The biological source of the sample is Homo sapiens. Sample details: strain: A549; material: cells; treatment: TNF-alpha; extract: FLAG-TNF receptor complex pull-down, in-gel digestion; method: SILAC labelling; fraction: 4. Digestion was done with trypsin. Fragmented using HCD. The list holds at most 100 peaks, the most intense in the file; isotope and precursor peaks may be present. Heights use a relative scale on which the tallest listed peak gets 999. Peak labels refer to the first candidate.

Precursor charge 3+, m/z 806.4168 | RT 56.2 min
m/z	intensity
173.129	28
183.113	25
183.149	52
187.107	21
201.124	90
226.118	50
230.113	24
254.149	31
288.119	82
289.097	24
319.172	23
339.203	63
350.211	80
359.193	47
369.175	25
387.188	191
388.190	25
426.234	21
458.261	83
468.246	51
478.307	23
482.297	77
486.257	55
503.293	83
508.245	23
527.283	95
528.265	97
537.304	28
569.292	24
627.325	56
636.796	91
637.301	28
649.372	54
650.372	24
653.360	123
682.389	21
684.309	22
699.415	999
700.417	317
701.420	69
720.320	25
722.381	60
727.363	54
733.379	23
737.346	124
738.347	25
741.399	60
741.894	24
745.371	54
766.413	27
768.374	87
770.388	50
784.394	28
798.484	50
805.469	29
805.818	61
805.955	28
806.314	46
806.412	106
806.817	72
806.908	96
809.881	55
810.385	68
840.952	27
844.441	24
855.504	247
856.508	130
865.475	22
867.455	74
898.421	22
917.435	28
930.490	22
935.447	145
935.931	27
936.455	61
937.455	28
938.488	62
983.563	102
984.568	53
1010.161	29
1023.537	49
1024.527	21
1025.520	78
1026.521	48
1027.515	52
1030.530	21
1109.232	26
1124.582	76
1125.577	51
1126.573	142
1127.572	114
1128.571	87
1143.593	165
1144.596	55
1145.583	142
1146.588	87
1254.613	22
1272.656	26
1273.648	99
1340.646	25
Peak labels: 319.172 y3, 503.293 y5, 699.415 y7, 350.211 y7^2, 798.484 y8, 855.504 y9, 983.563 y10, 1143.593 y11, 741.399 y14^2, 508.245 b4, 737.346 b6, 369.175 b6^2, 935.447 b8, 1145.583 b10, 1273.648 b11, 809.881 b14^2, 682.389 y7-NH3, 1126.573 y11-NH3, 627.325 y12-H2O^2, 720.320 b6-NH3, 917.435 b8-H2O, 173.129 internal-LS-CO, 183.113 internal-LS-H2O, 201.124 internal-LS, 226.118 internal-QP, 230.113 internal-TQ, 254.149 internal-GVP, 289.097 internal-QC[Carbamidomethyl], 339.203 internal-PIQ, 537.304 internal-PTPIQ, 684.309 internal-PIQC[Carbamidomethyl]QG, 700.417 y7 iso1, 701.420 y7 iso2, 738.347 b6 iso1, 741.894 y14^2 iso1, 810.385 b14^2 iso1, 856.508 y9 iso1, 936.455 b8 iso1, 937.455 b8 iso2, 984.568 y10 iso1, 1127.572 y11-NH3 iso1, 1128.571 y11-NH3 iso2, 1144.596 y11 iso1, 1146.588 b10 iso1
Assignment: KSEYTQPTPIQC[Carbamidomethyl]QGVPVALSGR via the M+1 peak
Posterior probability: 90%
Next best: none close
Modifications: carbamidomethylation on C12
Calculated monoisotopic mass: 2415.2216 Da
Bond coverage: 11 of 21
Protein: ATP-dependent RNA helicase DDX42 (DDX42, Q86XP3)
Protein positions: 270-291
Protein's organism: Homo sapiens
Stretches of unproven order: K1-Y4, T5-Q6, P7-T8, P9-I10, P16-V17, A18-L19, S20-R22